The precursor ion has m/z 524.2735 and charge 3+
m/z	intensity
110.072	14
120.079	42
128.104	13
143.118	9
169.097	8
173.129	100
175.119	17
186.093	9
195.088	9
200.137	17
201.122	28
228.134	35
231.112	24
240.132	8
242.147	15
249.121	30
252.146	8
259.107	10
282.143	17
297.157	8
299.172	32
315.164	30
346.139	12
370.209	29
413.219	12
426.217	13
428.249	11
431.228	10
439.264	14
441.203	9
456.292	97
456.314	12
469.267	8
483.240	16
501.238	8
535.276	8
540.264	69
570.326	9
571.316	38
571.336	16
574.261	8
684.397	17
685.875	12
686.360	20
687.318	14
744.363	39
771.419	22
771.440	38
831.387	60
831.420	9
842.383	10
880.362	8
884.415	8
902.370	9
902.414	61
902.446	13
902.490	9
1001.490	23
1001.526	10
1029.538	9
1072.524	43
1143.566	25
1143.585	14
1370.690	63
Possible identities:
- TVNLAAVASGFGGGGHR: 99%
PTMs: none
Chemical formula: C67H107N23O21
Matched intensity: 59%
Neutral mass: 1569.799 Da
Residues whose order the peaks leave open: T1-V2, G14-H16
What each peak is:
imm(H)	110.072
imm(F)	120.079
a2	173.129
y1	175.119
int. GH	195.088
int. NL-CO	200.137
b2	201.122
int. NL	228.134
int. AAV	242.147
b3-H2O	297.157
int. NLA	299.172
b3	315.164
int. NLAA	370.209
y4	426.217
b4	428.249
y5	483.240
y11++	501.238
y6	540.264
b6	570.326
y7	687.318
y8	744.363
y9	831.387
y10-H2O	884.415
y10	902.414
y11	1001.490
y12	1072.524
y13	1143.566
y15	1370.690

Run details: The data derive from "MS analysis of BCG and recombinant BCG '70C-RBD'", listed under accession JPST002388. Sample conditions: organism: Mycobacterium bovis BCG; medium: Sauton medium; extract: SDS-PAGE gel band, in-gel trypsin digest. The enzyme used for digestion was trypsin. For these measurements the instrument was TripleTOF 5600.